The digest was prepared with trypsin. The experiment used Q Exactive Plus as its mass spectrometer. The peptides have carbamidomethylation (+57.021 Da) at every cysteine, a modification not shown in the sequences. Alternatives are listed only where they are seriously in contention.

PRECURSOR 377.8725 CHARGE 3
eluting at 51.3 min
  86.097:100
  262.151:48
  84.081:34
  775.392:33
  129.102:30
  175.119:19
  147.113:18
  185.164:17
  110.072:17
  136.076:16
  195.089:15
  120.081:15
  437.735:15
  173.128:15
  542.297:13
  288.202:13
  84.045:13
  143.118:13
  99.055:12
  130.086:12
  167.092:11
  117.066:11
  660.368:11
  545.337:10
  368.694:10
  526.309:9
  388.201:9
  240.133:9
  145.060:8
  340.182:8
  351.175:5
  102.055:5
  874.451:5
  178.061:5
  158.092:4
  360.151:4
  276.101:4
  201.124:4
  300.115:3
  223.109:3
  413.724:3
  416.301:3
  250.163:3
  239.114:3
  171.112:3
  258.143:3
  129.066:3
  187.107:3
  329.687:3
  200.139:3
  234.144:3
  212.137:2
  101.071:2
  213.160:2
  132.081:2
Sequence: GSLVDDEKLR [99%]
Elemental formula: C47H82N14O18
Error: +2.2 ppm
Intensity explained: 48%
Source protein: Alanine--tRNA ligase (PBANKA_1143600, A0A509APN9)
Location: 887-896
Taxon: Plasmodium berghei
Neutral mass: 1130.596 Da
Stretches of unproven order: G1-S2
Peak assignments: 84.05 (immonium E-H2O), 84.08 (immonium K-NH3), 86.10 (immonium L/I), 102.06 (immonium E), 117.07 (a2), 145.06 (b2), 158.09 (y1-NH3), 175.12 (y1), 200.14 (y3-NH3^2+), 240.13 (b3-H2O), 258.14 (b3), 288.20 (y2), 388.20 (y6^2+), 416.30 (y3), 437.74 (y7^2+), 545.34 (y4), 660.37 (y5), 775.39 (y6), 874.45 (y7)